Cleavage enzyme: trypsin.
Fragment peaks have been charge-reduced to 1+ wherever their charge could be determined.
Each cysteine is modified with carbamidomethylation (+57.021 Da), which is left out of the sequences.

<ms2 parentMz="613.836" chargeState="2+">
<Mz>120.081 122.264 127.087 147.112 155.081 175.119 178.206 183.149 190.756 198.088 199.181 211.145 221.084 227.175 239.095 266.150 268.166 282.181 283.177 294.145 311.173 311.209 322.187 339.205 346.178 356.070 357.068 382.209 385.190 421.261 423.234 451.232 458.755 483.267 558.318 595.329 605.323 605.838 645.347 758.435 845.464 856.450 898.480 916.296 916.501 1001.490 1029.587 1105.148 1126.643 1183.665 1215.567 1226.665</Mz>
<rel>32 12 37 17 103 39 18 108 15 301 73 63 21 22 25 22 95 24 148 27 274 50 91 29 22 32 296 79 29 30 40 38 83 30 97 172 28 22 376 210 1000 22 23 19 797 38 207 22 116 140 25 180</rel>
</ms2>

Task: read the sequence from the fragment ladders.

The 2+ precursor at m/z 613.836 corresponds to a neutral mass of 1225.657 Da.

y ladder as read from the C-terminus, with water plus a proton (19.018) as the base:
y1 175.119: +156.101 = R
y2 322.187: +147.068 = F
y3 421.261: +99.074 = V
y4 558.318: +137.057 = H
y5 645.347: +87.029 = S
y6 758.435: +113.088 = L/I
y7 845.464: +87.029 = S
y8 916.501: +71.037 = A
y9 1029.587: +113.086 = L/I
y10 1126.643: +97.056 = P
Interval from the last y ion to the full peptide (MH+): 100.02 = G with the terminal +43.01

b series, N-terminal end first, starting from the mass of a proton (1.007):
b ion 198.088: +197.081 = a stretch of undetermined residues
b ion 311.173: +113.085 = L/I
b ion 382.209: +71.036 = A

Record: peptide (+43.01)-GPLASISHVFR, matched; mass 1225.657 Da, calculated. The mass differences alone cannot distinguish L from I.

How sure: 85%
Fragment assignments:
- 175.119: y1
- 322.187: y2
- 421.261: y3
- 558.318: y4
- 645.347: y5
- 758.435: y6
- 845.464: y7
- 423.234: y7(2+)
- 916.501: y8
- 458.755: y8(2+)
- 1029.587: y9
- 1126.643: y10
- 198.088: b2
- 311.173: b3
- 382.209: b4
- 451.232: b5-H2O
- 283.177: a3
- 605.323: precursor-NH3(2+)
- 1226.665: precursor
- 183.149: int PL-CO
- 211.145: int PL
- 282.181: int PLA
- 120.081: immonium F